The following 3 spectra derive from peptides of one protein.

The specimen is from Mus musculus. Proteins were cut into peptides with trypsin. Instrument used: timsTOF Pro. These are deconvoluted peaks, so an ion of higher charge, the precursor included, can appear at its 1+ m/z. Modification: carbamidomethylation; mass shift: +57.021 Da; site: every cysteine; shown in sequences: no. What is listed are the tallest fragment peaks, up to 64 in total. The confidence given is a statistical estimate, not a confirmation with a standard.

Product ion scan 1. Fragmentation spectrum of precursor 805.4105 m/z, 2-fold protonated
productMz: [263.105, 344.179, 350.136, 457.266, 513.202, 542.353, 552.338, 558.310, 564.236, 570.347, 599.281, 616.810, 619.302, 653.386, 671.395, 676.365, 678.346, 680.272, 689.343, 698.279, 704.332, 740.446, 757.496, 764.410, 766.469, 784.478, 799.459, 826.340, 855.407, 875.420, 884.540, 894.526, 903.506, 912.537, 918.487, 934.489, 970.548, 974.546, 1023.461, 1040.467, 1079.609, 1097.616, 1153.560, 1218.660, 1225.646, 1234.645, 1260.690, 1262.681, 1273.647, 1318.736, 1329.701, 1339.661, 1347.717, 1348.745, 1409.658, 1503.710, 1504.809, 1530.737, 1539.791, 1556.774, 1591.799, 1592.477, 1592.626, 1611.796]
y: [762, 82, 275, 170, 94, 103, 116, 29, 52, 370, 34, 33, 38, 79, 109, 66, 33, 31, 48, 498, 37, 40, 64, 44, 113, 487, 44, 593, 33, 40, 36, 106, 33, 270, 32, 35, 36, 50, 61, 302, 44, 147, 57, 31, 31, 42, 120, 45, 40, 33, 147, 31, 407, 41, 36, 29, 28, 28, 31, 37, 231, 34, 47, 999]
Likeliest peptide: LTELLK(+86.04)QGQYSPM(+15.99) (prob. 90%)
Annotated peaks:
263.105 y2
344.179 b3
350.136 y3
457.266 b4
513.202 y4
542.353 a5
552.338 b5-H2O
570.347 b5
680.272 y6-H2O
689.343 y11-H2O 2+
698.279 y6
766.469 b6-H2O
784.478 b6
826.340 y7
884.540 a7
894.526 b7-H2O
912.537 b7
1023.461 y8-NH3
1040.467 y8
1079.609 b9-H2O
1097.616 b9
1153.560 y9
1260.690 b10
1329.701 b11-H2O
1347.717 b11

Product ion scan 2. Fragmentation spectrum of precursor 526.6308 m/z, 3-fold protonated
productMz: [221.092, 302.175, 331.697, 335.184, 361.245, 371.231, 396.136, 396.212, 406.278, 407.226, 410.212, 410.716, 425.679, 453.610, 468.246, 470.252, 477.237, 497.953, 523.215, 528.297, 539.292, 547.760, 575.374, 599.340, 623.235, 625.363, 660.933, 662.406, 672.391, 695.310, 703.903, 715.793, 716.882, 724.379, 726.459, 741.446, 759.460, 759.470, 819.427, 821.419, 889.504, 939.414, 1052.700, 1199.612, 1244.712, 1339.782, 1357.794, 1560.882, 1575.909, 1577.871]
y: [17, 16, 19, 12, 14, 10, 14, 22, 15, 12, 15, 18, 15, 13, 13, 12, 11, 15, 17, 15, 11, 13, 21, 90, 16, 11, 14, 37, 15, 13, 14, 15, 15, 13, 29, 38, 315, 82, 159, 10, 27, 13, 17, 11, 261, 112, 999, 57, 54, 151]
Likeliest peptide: GYLDKLEPSK(+86.04)ITK (prob. 90%)
Annotated peaks:
221.092 b2
361.245 y3
371.231 y6-H2O 2+
410.212 b7 2+
575.374 y4
662.406 y5
741.446 y6-H2O
759.460 y6
819.427 b7
1199.612 b10-H2O
1244.712 y10
1339.782 y11-H2O
1357.794 y11
1577.871 p

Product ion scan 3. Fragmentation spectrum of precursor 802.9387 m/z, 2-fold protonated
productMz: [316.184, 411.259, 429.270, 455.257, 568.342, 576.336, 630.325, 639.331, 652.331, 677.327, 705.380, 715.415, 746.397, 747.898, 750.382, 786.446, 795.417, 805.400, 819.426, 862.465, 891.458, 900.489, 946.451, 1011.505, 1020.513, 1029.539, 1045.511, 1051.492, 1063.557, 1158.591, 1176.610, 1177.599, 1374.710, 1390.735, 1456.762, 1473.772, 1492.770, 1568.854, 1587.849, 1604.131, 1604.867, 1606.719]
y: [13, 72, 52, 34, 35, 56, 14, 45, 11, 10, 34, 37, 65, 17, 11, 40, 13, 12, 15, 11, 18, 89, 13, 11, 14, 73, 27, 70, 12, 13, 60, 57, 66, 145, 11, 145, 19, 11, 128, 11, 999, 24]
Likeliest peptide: ITK(+86.04)FENAFLSHVI (prob. 90%)
Annotated peaks:
316.184 internal TK(+86.04)
411.259 b3-H2O
429.270 b3
455.257 y4
568.342 y5
576.336 b4
705.380 b5
715.415 y6
746.397 y12 2+
786.446 y7
819.426 b6
900.489 y8
1020.513 b8-NH3
1029.539 y9
1158.591 y10-H2O
1176.610 y10
1374.710 b11
1390.735 y11
1456.762 b12-NH3
1473.772 b12
1604.867 p

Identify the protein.
ATP synthase F(1) complex subunit alpha, mitochondrial (Atp5f1a, Q03265).

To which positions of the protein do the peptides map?
LTELLKQGQYSPM (467-479), GYLDKLEPSKITK (494-506), ITKFENAFLSHVI (504-516).

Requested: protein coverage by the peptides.
36 out of 553 residues (7%).